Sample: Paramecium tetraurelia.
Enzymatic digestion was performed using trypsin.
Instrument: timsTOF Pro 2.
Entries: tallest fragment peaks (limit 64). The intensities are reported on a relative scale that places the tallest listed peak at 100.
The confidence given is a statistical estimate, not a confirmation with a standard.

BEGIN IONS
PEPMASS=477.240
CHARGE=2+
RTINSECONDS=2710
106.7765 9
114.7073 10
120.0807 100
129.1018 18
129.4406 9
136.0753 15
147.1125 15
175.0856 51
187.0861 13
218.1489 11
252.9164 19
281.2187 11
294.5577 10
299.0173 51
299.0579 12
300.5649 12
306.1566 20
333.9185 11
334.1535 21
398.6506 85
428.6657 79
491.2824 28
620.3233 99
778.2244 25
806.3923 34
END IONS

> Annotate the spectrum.
147.1125 y1 +K, 491.2824 y5, 620.3233 y6 +E, 806.3923 y7 +W, 334.1535 b2 +FW, 129.1018 y1-H2O, 306.1566 a2, 120.0807 imm(F)

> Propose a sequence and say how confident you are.
FWELSGSK (secure)

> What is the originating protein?
RNA helicase (GSPATT00013345001, A0D4B2), residues 249 to 256; it is shared, with other genes numbering 1.

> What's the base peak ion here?
What appears at m/z 120.0807 is imm(F), namely the immonium ion of phenylalanine.

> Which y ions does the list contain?
y1, y5, y6 and y7.